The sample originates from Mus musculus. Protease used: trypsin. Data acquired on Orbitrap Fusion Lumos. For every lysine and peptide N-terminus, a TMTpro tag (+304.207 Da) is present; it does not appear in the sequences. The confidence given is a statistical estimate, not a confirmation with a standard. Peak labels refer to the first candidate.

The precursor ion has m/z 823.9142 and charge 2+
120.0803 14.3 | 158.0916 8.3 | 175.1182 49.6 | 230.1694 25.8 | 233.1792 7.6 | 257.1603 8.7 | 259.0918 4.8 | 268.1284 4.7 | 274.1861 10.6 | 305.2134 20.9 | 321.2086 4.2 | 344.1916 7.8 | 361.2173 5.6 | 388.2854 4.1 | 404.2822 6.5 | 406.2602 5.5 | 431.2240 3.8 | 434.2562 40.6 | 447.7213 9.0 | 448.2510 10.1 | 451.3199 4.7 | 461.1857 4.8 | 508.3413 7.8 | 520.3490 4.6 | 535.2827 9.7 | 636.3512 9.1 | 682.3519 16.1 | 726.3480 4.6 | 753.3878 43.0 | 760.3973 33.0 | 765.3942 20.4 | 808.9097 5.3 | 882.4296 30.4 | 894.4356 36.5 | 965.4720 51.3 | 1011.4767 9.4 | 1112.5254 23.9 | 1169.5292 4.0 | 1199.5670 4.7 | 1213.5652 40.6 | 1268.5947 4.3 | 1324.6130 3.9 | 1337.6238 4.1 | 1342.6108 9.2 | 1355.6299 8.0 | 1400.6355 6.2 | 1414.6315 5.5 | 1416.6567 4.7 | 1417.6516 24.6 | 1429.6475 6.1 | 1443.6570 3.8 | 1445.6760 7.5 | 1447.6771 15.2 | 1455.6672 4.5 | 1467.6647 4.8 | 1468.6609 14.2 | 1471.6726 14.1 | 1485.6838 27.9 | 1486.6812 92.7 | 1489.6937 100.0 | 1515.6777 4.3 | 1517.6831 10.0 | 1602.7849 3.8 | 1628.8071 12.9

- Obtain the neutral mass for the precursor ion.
  Taking the proton mass 1.00728 off the m/z and then multiplying by 2 gives 1645.814 Da.

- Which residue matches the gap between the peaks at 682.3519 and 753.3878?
  The gap is 71.0359, which matches alanine (A), residue mass 71.0371.

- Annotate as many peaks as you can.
  y1 +R = 175.12, y2 +V = 274.19, y3 +S = 361.22, y4 +S = 448.25, y5 +S = 535.28, y6 +F = 682.35, y7 +A = 753.39, y8 +E = 882.43, y9 +E = 1011.48, y11 +TT = 1213.57, b1 +E = 434.26, b3 +TT = 636.35, b4 +E = 765.39, b5 +E = 894.44, b6 +A = 965.47, b8 +FS = 1199.57, y1-17 = 158.09, y2-17 = 257.16, y3-17 = 344.19, y4-17 = 431.22, b9-18 = 1268.59, b10-18 = 1355.63, a1 = 406.26, internal EE = 259.09, internal TTEE = 461.19, imm(F) = 120.08, cleaved tag = 305.21

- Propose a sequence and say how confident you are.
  {"ETTEEAFSSSVR": "confident, 99%"}

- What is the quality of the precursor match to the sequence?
  That is an error of +1.1 ppm, since the calculated m/z is 823.9133.

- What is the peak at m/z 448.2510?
  m/z 448.2510, ion y4, the last 4 residues (SSVR), charge 1+.